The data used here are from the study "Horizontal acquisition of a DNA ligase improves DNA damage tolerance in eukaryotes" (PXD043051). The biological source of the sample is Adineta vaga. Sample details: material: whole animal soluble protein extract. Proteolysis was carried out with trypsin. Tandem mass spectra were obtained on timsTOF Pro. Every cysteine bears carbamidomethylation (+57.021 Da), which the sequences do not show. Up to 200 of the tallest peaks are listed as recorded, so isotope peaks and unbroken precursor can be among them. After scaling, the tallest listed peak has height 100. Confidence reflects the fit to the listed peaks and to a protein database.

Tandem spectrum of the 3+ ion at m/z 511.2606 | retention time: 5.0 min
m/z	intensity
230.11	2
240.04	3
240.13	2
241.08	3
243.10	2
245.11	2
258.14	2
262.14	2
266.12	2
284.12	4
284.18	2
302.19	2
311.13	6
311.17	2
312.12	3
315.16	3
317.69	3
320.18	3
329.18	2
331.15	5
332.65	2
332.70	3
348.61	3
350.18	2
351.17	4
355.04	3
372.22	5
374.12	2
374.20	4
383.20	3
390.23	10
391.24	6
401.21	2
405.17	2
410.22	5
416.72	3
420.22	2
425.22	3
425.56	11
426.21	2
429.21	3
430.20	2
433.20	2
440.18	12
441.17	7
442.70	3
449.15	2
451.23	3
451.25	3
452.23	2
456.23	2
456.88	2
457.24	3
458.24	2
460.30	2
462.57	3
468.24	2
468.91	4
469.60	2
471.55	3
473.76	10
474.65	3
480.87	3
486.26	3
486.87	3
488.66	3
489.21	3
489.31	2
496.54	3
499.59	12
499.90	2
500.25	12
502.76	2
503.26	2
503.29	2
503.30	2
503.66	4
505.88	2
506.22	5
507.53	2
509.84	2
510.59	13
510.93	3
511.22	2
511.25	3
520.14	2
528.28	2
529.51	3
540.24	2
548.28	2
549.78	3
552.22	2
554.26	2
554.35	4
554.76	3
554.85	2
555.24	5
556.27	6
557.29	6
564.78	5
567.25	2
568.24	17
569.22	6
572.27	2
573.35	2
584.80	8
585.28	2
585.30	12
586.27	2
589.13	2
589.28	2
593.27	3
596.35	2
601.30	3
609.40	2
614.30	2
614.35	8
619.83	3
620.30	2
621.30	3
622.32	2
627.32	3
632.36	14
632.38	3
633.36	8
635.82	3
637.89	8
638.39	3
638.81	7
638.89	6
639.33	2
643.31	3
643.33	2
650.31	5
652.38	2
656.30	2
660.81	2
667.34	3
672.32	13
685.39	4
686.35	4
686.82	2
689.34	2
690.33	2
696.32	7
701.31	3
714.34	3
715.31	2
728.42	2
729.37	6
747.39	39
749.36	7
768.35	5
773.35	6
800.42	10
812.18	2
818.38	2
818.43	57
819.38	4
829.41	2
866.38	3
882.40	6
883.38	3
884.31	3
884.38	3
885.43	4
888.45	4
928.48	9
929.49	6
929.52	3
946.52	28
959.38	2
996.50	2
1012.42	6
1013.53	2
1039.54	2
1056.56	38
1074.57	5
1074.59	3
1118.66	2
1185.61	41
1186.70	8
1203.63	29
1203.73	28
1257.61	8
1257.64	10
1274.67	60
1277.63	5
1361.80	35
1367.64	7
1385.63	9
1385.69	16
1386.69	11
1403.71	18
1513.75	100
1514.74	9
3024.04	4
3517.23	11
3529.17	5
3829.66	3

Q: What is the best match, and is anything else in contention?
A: QEAEQKADELKDK
Est. probability: 0.99

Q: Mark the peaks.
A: 262.14 y2, 390.23 y3, 632.36 y5, 747.39 y6, 374.20 y6++, 818.43 y7, 946.52 y8, 473.76 y8++, 1074.57 y9, 1203.63 y10, 1274.67 y11, 425.56 y11+++, 1403.71 y12, 714.34 b6, 635.82 b11++, 1385.63 b12, 245.11 y2-NH3, 372.22 y3-H2O, 614.35 y5-H2O, 729.37 y6-H2O, 800.42 y7-H2O, 401.21 y7-NH3++, 1056.56 y9-H2O, 1185.61 y10-H2O, 1257.64 y11-NH3, 1385.69 y12-H2O, 241.08 b2-NH3, 311.13 b3-H2O, 312.12 b3-NH3, 440.18 b4-H2O, 568.24 b5-H2O, 569.22 b5-NH3, 696.32 b6-H2O, 768.35 b7-NH3, 882.40 b8-H2O, 883.38 b8-NH3, 1012.42 b9-NH3, 506.22 b9-H2O++, 1367.64 b12-H2O, 230.11 a2, 686.35 a6, 315.16 internal-KAD, 457.24 internal-AEQK, 486.26 internal-DELK, 633.36 y5 iso1, 884.38 b8-NH3 iso1, 1386.69 y12-H2O iso1